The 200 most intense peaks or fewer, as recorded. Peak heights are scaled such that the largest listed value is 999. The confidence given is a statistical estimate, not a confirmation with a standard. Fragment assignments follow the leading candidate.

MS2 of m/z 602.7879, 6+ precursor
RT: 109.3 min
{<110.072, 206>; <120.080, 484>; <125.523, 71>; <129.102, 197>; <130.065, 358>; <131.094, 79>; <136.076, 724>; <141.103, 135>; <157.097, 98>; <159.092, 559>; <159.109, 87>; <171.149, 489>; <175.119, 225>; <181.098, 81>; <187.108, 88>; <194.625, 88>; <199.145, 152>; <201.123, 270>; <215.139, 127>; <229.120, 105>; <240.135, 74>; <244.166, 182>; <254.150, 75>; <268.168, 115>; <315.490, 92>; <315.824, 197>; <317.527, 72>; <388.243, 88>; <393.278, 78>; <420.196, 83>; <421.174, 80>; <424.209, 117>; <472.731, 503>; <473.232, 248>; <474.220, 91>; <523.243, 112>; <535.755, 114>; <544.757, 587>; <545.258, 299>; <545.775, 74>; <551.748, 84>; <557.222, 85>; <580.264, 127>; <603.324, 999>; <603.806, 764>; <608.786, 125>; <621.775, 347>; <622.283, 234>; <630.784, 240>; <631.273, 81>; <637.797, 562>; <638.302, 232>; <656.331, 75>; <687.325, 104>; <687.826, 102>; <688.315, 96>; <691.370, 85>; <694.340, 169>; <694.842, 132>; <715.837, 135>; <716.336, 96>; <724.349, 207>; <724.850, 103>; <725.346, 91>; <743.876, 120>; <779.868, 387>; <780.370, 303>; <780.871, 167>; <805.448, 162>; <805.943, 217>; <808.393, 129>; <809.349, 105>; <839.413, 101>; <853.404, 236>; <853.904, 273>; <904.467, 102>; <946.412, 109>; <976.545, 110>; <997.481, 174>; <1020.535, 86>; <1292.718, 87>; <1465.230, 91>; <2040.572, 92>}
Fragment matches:
mz,ion
175.119,y1
388.243,y3
194.625,y3++
424.209,y8++
472.731,y9++
315.490,y9+++
544.757,y11++
637.797,y12++
694.340,y13++
743.876,y14++
808.393,y15++
809.349,b7
946.412,b8
523.243,b9++
551.748,b10++
580.264,b11++
630.784,b12++
687.325,b13++
715.837,b14++
779.868,b15++
853.404,b16++
535.755,y11-H2O++
621.775,b12-H2O++
129.102,int VG-CO
157.097,int VG
201.123,int EV-CO
215.139,int TL
229.120,int EV
240.135,int PAA
421.174,int YQE
557.222,int PAASDD
110.072,immonium H
120.080,immonium F
136.076,immonium Y
159.092,immonium W
473.232,y9++ isotope
545.258,y11++ isotope
622.283,b12-H2O++ isotope
638.302,y12++ isotope
687.826,b13++ isotope
694.842,y13++ isotope
716.336,b14++ isotope
780.370,b15++ isotope
780.871,b15++ 2nd isotope
853.904,b16++ isotope
Possible peptides:
- DTDRFSSHVGGTLGQFYQEVLWGSPAASDDGRR | confident
Molecular formula: C156H231N47O53 | Monoisotopic mass: 3610.6825 Da | Share of listed intensity explained: 61% | Bonds covered: 19 of 32 | Protein match: Inter-alpha-trypsin inhibitor heavy chain H4 (ITIH4, Q14624) | Position in protein: 863-895 | Organism: Homo sapiens | Stretches of unproven order: D1-S7, Y17-Q18, G23-S24, A26-D30, G31-R32

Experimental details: Organism(s): Homo sapiens. The sample: material: urine; method: Orbitrap Exploris 480, FAIMS 3 compensation voltages, 180 min gradient. Cleaved with trypsin. Note that fragmentation was by HCD.